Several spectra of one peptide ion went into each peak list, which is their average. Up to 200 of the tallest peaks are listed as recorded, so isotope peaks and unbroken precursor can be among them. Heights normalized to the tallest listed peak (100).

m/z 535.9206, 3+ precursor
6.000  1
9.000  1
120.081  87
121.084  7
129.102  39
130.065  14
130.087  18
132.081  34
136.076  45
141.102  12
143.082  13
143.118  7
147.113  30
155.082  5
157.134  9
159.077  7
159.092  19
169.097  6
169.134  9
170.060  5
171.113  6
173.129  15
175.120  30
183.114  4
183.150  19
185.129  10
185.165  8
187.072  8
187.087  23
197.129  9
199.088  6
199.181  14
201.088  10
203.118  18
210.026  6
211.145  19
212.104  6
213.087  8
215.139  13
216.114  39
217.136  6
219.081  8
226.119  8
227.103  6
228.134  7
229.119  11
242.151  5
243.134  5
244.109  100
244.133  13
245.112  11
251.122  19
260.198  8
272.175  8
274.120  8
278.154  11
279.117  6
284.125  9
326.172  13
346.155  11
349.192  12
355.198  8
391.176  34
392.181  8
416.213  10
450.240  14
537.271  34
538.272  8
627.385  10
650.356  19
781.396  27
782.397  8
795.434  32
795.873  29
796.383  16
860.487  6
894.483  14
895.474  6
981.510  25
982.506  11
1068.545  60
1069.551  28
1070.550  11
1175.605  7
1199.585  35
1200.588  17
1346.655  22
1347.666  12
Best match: GWFM[+15.9949]SSLMISTAMK
How sure: 98%
Formula: C71H112N16O20S3
Calculated monoisotopic mass: 1604.7401 Da
Share of listed intensity explained: 45%
Backbone bonds with an ion: 11 of 13
From protein: Isoleucine--tRNA ligase (ileS, P00956)
Location: 568-581
Order not fixed by the main ion series: G1-W2, I9-S10
Assignments:
120.081	immonium F
121.084	immonium F isotope
129.102	y_1-H2O
130.087	y_1-NH3
147.113	y_1
159.092	immonium W
216.114	a_2
244.109	b_2
245.112	b_2 isotope
278.154	y_2
349.192	y_3
391.176	b_3
392.181	b_3 isotope
450.240	y_4
650.356	y_6
781.396	y_7
782.397	y_7 isotope
894.483	y_8
895.474	y_8 isotope
981.510	y_9
982.506	y_9 isotope
1068.545	y_10
1069.551	y_10 isotope
1070.550	y_10 2nd isotope

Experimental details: Taxon: Escherichia coli. The experiment used HCD for fragmentation.